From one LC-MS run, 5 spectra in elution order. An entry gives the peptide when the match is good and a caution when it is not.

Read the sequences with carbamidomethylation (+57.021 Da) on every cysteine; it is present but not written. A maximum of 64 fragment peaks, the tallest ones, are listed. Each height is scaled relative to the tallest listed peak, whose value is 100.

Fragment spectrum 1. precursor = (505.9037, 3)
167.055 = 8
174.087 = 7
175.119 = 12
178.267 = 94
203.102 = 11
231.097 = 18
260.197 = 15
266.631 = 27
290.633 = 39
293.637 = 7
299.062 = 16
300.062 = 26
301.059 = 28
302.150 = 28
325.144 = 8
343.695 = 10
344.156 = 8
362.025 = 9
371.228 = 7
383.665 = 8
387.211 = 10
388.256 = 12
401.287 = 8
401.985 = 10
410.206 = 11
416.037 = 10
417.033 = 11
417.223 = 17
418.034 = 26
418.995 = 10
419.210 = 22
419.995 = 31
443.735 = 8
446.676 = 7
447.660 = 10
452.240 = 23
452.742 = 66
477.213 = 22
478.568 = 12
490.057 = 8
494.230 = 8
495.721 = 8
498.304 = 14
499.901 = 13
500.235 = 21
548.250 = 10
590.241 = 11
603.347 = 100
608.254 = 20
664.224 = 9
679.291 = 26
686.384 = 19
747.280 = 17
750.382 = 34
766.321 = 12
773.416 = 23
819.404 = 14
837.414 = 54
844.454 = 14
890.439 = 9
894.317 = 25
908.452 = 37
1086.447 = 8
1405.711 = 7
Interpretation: M[+15.9949]KNSMASM[+15.9949]SQQLK
Probability: 98%
Modified residues: oxidation on M1 and oxidation on M8
Assignments:
260.197 y(2)
344.156 int. SQQ
371.228 y(3)-17
383.665 b(7)^2
387.211 y(7)-64^2
388.256 y(3)
410.206 y(7)-18^2
419.210 y(7)^2
477.213 b(4)
498.304 y(4)-18
499.901 precursor-18^3
500.235 precursor-18^3 iso1
590.241 b(5)-18
603.347 y(5)
608.254 b(5)
679.291 b(6)
686.384 y(6)-64
750.382 y(6)
766.321 b(7)
773.416 y(7)-64
819.404 y(7)-18
837.414 y(7)
844.454 y(8)-64
890.439 y(8)-18
908.452 y(8)

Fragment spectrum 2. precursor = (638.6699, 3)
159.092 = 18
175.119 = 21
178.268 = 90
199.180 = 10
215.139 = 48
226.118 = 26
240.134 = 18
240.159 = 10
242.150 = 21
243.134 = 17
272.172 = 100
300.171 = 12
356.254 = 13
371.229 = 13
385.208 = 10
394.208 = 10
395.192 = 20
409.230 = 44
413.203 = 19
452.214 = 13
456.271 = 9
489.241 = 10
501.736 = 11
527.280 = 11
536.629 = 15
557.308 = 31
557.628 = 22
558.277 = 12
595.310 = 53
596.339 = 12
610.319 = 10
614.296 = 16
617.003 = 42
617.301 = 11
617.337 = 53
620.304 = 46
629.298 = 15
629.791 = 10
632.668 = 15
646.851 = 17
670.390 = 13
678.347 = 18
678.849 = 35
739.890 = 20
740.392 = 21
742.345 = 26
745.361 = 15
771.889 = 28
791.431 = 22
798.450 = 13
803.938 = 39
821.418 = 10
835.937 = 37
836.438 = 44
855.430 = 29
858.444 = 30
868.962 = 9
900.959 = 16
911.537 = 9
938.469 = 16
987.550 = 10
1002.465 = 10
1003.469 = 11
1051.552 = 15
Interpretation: unknown

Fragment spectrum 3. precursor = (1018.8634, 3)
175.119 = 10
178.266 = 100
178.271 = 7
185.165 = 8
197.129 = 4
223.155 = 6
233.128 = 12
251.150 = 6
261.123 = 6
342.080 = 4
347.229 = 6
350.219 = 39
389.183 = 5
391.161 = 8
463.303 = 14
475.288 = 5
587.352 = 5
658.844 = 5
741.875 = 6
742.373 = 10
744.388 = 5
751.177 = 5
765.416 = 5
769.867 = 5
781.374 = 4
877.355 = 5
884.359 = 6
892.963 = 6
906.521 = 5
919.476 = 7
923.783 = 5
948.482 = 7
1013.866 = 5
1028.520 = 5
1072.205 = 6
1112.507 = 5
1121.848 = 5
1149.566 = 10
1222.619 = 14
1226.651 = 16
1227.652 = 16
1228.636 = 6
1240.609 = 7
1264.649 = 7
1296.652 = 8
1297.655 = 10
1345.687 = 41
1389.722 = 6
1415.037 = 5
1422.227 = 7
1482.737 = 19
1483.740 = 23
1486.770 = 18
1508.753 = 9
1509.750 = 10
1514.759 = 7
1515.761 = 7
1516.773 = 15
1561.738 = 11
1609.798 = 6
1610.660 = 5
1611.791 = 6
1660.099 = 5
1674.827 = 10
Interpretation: LVHILNM[+15.9949]VTGTIHTYPVTEDESLQSLK
Probability: 90%
Modified residues: oxidation on M7
Assignments:
185.165 a(2)
347.229 y(3)
350.219 b(3)
463.303 b(4)
475.288 y(4)
765.416 b(14)-17^2
919.476 y(8)
1149.566 y(10)
1264.649 y(23)-64^2
1296.652 y(23)^2
1345.687 y(12)
1508.753 y(13)
1509.750 y(13) iso1
1609.798 y(14)

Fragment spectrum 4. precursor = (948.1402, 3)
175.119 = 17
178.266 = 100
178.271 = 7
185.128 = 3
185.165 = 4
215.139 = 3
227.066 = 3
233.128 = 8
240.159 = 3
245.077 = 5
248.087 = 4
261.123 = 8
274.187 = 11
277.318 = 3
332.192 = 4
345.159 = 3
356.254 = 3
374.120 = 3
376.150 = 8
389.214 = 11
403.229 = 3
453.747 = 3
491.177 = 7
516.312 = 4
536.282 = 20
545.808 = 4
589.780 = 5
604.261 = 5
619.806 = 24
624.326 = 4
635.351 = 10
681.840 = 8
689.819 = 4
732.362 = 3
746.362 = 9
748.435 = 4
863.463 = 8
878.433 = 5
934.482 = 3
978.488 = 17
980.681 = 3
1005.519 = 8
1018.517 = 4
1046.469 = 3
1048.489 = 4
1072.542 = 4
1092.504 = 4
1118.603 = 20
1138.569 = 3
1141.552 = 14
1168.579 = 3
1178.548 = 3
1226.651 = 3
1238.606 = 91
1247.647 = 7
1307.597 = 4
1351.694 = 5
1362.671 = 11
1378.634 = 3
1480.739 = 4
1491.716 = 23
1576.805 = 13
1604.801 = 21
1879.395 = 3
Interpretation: EMREKMSEITKQLLESYDIEDVR
Probability: 25%
Assignments:
175.119 y(1)
274.187 y(2)
389.214 y(3)
619.806 y(10)^2
746.362 y(6)
1238.606 y(10)
1351.694 y(11)
1491.716 b(12)
1604.801 b(13)

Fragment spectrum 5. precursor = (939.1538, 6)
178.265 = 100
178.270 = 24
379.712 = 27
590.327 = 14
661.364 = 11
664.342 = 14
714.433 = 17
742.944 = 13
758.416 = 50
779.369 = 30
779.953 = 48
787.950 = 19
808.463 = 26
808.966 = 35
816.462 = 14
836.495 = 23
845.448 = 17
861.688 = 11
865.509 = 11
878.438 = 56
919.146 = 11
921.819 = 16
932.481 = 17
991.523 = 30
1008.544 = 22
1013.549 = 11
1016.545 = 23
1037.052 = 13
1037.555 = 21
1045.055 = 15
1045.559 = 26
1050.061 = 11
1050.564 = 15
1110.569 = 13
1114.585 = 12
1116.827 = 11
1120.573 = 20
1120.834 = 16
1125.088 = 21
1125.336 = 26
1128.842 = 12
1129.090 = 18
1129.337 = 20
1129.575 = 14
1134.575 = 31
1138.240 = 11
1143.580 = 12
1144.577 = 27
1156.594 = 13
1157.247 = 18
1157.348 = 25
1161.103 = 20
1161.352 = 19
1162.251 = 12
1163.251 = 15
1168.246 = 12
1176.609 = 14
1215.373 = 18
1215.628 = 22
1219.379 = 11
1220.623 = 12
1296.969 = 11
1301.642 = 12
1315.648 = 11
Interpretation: no confident match

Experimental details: The sample was prepared from Homo sapiens. Sample conditions: material: recombinant IKKbeta with IkBalpha peptide. Digestion: trypsin. Data were collected on Orbitrap Fusion Lumos.